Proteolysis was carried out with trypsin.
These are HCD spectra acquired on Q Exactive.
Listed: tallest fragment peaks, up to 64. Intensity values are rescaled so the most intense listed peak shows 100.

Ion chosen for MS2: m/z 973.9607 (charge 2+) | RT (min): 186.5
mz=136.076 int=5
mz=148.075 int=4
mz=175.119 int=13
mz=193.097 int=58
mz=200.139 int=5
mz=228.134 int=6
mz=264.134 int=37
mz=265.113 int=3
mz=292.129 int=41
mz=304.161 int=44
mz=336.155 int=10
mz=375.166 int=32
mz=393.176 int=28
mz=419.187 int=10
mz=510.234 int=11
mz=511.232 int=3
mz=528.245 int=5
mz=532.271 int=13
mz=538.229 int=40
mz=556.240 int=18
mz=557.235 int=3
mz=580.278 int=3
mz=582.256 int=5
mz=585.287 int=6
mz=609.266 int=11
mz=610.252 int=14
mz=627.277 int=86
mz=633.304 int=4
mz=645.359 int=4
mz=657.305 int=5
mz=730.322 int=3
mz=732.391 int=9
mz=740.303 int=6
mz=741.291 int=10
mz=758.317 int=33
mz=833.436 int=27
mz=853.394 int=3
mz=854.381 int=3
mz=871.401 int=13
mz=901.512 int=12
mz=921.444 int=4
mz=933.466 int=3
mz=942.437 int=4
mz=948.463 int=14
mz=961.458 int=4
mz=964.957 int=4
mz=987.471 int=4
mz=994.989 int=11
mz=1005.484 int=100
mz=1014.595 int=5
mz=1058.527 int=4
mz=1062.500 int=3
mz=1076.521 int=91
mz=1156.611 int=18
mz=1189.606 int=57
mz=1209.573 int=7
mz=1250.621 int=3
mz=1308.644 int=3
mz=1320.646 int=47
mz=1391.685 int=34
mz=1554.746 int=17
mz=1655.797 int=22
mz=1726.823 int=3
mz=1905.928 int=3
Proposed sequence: (cam)-YATYAMLAGDTSILDER
Reliability: 0.45
Ion assignments: 136.076 = imm(Y); 175.119 = y(1); 193.097 = a(1); 264.134 = a(2); 292.129 = b(2); 304.161 = y(2); 336.155 = internal-ATY; 375.166 = b(3)-H2O; 393.176 = b(3); 419.187 = y(3); 528.245 = a(4); 532.271 = y(4); 538.229 = b(4)-H2O; 556.240 = b(4); 609.266 = b(5)-H2O; 627.277 = b(5); 645.359 = y(5); 730.322 = a(6); 732.391 = y(6); 740.303 = b(6)-H2O; 758.317 = b(6); 833.436 = y(7); 853.394 = b(7)-H2O; 871.401 = b(7); 942.437 = b(8); 948.463 = y(8); 964.957 = p-H2O^2; 987.471 = y(9)-H2O; 1005.484 = y(9); 1076.521 = y(10); 1189.606 = y(11); 1320.646 = y(12); 1391.685 = y(13); 1554.746 = y(14); 1655.797 = y(15); 1726.823 = y(16)